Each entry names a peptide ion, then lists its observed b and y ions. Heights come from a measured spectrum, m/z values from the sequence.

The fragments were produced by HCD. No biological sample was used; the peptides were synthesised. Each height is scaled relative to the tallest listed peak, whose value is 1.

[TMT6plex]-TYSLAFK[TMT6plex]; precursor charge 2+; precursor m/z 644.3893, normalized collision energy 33
• 331.218 <1.000> [b1]
• 376.276 <0.830> [y1]
• 494.281 <0.480> [b2]
• 523.344 <0.710> [y2]
• 581.313 <0.600> [b3]
• 594.381 <0.840> [y3]
• 694.397 <0.530> [b4]
• 707.465 <0.340> [y4]
• 765.434 <0.510> [b5]
• 794.497 <0.410> [y5]
• 912.503 <0.170> [b6]
• 957.561 <0.390> [y6]

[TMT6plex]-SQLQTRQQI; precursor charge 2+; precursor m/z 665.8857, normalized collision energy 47
• 132.102 <0.090> [y1]
• 317.202 <0.440> [b1]
• 388.219 <0.030> [y3]
• 445.261 <1.000> [b2]
• 472.280 <0.090> [b6++]
• 544.320 <0.060> [y4]
• 558.345 <0.550> [b3]
• 645.368 <0.050> [y5]
• 686.403 <0.430> [b4]
• 773.426 <0.140> [y6]
• 787.451 <0.140> [b5]
• 886.510 <0.070> [y7]
• 1014.569 <0.070> [y8]

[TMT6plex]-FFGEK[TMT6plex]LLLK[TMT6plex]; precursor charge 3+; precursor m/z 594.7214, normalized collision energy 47
• 376.276 <1.000> [y1]
• 377.239 <0.380> [b1]
• 489.360 <0.440> [y2]
• 524.307 <0.130> [b2]
• 534.318 <0.240> [b5++]
• 581.328 <0.170> [b3]
• 590.860 <0.210> [b6++]
• 602.444 <0.350> [y3]
• 629.929 <0.120> [y7++]
• 647.402 <0.100> [b7++]
• 703.463 <0.140> [y8++]
• 703.944 <0.070> [b8++]
• 710.371 <0.230> [b4]
• 715.528 <0.140> [y4]

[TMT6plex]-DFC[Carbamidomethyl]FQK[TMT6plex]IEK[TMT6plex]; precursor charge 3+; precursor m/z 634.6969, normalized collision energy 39
• 345.197 <1.000> [b1]
• 376.276 <0.770> [y1]
• 488.334 <0.110> [y4++]
• 492.266 <0.350> [b2]
• 505.318 <0.340> [y2]
• 552.363 <0.070> [y5++]
• 618.402 <0.260> [y3]
• 625.897 <0.100> [y6++]
• 642.844 <0.280> [b6++]
• 652.296 <0.210> [b3]
• 699.386 <0.070> [b7++]
• 705.913 <0.100> [y7++]
• 763.908 <0.120> [b8++]
• 779.447 <0.260> [y8++]
• 799.365 <0.130> [b4]
• 927.423 <0.150> [b5]
• 975.660 <0.050> [y4]